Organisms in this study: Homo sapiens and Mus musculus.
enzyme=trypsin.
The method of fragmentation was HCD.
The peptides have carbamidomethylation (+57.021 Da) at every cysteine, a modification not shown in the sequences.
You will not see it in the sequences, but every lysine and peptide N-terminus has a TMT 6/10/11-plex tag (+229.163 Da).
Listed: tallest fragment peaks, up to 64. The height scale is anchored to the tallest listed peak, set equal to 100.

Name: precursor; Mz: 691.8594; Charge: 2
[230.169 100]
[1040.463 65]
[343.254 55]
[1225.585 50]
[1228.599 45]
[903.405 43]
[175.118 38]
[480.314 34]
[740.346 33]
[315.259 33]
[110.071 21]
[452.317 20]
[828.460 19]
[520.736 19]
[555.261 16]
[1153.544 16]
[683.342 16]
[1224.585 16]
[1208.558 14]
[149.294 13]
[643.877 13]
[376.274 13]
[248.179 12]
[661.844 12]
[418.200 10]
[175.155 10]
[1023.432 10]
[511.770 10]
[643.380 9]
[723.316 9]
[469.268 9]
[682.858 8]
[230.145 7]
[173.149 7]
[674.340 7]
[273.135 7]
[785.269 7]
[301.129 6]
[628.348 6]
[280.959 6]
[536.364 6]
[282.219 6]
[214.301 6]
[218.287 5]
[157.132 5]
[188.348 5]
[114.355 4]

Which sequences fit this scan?
LHYGQHGGER
Reliability: near certain

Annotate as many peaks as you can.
{"110.071": "imm. H", "175.118": "y1", "230.169": "tag ion", "273.135": "int. HY-CO", "301.129": "int. HY", "315.259": "a1", "343.254": "b1", "418.200": "y4", "452.317": "a2", "480.314": "b2", "511.770": "b7++", "520.736": "y9++", "555.261": "y5", "643.380": "b3", "682.858": "p-H2O++", "683.342": "p-NH3++", "723.316": "y7-NH3", "740.346": "y7", "828.460": "b5", "903.405": "y8", "1023.432": "y9-NH3", "1040.463": "y9"}

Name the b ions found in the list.
b1, b2, b3, b5 and b7.

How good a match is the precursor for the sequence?
The theoretical value, m/z 691.8600, yields a relative error of -0.8 ppm.

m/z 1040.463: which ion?
You are looking at y9 at m/z 1040.463, which corresponds to the last 9 residues (HYGQHGGER), charge 1+.

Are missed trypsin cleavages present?
None were missed.